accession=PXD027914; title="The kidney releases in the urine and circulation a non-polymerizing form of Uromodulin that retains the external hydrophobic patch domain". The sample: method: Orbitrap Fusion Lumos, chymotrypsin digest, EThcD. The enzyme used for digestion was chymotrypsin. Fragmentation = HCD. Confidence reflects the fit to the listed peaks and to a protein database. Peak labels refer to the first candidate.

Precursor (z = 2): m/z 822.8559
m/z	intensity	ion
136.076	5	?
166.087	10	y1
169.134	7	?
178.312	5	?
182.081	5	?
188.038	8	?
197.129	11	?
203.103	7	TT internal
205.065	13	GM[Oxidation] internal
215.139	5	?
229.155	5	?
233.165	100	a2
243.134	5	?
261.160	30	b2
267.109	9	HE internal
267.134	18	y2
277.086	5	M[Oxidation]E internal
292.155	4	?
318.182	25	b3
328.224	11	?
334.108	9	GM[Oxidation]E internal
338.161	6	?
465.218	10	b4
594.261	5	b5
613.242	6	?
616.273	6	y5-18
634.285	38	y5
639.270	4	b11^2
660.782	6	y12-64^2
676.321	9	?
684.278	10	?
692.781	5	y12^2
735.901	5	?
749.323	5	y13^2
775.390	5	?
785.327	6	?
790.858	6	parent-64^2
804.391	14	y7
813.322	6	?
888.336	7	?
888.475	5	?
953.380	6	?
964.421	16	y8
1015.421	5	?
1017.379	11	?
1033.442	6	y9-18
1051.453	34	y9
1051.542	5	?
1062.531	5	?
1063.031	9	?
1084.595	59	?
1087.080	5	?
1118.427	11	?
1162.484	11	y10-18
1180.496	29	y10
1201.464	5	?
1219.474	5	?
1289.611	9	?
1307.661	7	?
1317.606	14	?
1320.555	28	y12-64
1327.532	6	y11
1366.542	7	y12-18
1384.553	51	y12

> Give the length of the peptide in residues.
14 residues long.

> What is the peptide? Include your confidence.
FLGM[Oxidation]ESC[Carbamidomethyl]GIHETTF
Confidence: confident
Alternatives: -

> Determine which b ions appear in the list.
b2, b3, b4, b5 and b11.

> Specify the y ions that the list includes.
y1, y2, y5, y7, y8, y9, y10, y11, y12 and y13.

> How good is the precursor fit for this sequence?
With a calculated m/z of 822.8553, the error comes to +0.8 ppm.

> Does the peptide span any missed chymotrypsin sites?
Cleavage was missed after F1 and L2, for a total of 2.